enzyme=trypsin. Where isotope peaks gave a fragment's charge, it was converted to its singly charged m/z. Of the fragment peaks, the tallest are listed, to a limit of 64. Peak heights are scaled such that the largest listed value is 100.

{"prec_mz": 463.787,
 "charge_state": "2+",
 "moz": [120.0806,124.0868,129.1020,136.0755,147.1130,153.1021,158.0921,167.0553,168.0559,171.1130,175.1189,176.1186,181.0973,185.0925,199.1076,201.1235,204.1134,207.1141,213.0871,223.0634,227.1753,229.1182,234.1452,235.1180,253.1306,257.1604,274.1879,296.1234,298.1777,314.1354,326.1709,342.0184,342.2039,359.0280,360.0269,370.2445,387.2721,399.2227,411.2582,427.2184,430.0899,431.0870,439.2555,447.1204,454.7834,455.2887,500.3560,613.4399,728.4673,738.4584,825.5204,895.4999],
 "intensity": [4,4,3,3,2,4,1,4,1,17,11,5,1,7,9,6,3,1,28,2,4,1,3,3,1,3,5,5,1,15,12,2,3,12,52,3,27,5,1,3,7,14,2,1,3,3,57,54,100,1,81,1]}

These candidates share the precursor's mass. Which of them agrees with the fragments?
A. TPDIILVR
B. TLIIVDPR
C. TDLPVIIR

Answer: A

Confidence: secure
Marked peaks:
ion	m/z
y1-NH3	158.0921
a2	171.1130
y1	175.1189
b2-H2O	181.0973
PD-CO internal	185.0925
b2	199.1076
DI-CO internal	201.1235
PD internal	213.0871
II internal	227.1753
DI internal	229.1182
y2-NH3	257.1604
y2	274.1879
b3-H2O	296.1234
b3	314.1354
PDI internal	326.1709
DII internal	342.2039
y3-NH3	370.2445
y3	387.2721
a4	399.2227
b4	427.2184
PDII internal	439.2555
prec-H2O++	454.7834
DIIL internal	455.2887
y4	500.3560
y5	613.4399
y6	728.4673
y7	825.5204